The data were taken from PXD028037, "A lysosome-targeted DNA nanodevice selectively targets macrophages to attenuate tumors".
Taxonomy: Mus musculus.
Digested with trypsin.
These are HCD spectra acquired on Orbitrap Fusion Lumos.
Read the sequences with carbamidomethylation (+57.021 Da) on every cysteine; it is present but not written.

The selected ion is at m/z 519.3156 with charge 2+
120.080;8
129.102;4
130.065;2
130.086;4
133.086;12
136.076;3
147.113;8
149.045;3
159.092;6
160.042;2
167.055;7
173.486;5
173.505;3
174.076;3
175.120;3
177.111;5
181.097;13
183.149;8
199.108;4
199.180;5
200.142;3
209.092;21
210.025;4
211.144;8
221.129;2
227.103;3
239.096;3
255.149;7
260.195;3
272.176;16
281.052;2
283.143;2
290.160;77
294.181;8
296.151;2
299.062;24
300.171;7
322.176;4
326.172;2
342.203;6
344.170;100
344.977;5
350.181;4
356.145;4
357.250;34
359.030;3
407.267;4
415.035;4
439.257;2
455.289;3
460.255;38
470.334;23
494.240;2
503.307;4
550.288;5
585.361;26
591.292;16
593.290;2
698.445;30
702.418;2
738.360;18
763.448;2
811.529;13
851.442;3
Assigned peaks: y1 147.11 | y2 260.20 | y3 357.25 | y4 470.33 | y5 585.36 | y6 698.45 | y7 811.53 | b2 227.10 | y1-18 129.10 | y1-17 130.09 | b2-18 209.09 | b3-18 322.18 | b5-18 550.29 | a2 199.11 | int(DLP) 326.17 | int(ILD) 342.20 | int(PILD) 439.26 | int(ILDL) 455.29
Leading candidate: EPILDLPLK - 99%
Mods: none | Chemical formula: C49H84N10O14 | Calculated mass: 1036.6168 Da | Precursor error: -0.2 ppm | Intensity explained: 29% | Bond coverage: 7 of 8 | Protein match: Type II inositol 1,4,5-trisphosphate 5-phosphatase (Inpp5b, Q8K337) | Location: 796-804 | Measured neutral mass: 1036.617 Da | Order not shown by the fragments: E1-P2